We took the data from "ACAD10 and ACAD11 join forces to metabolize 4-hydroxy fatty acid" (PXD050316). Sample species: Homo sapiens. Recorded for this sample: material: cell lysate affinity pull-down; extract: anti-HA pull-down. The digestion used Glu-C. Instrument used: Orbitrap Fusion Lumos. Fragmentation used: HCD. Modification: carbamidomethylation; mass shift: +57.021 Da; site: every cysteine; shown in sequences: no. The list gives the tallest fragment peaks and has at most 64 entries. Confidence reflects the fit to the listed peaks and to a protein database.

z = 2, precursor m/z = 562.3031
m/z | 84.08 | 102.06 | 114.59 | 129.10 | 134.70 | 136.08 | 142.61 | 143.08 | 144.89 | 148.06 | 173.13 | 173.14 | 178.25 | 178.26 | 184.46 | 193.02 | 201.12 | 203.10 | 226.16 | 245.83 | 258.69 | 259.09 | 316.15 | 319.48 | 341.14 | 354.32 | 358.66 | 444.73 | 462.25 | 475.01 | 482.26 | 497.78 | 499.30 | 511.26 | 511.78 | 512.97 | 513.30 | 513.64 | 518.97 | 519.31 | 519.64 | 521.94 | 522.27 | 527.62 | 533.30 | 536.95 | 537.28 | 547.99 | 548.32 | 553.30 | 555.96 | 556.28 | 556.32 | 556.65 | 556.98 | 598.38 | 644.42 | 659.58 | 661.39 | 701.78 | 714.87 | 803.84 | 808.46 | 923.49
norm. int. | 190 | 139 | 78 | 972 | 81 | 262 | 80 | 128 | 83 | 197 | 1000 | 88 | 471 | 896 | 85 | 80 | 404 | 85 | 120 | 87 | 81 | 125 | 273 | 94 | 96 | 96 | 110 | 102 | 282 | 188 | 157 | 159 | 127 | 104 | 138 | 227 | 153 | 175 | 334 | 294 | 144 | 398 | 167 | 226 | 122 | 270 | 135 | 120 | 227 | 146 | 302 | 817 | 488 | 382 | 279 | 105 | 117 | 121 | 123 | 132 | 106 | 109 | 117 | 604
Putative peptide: TVDFKKKEE (prob. 99%)
Precursor mass error: -0.4 ppm
Explained intensity: 26%
Protein match: Nucleolar MIF4G domain-containing protein 1 (NOM1, Q5C9Z4)
Precursor neutral mass: 1122.592 Da
Matched peaks: y1 (148.06); y4 (533.30); y5 (661.39); y6 (808.46); y7 (923.49); y7^2 (462.25); y8^2 (511.78); b2 (201.12); b3 (316.15); y2-H2O (259.09); a2 (173.13); precursor-H2O^2 (553.30); immonium K-NH3 (84.08); immonium E (102.06)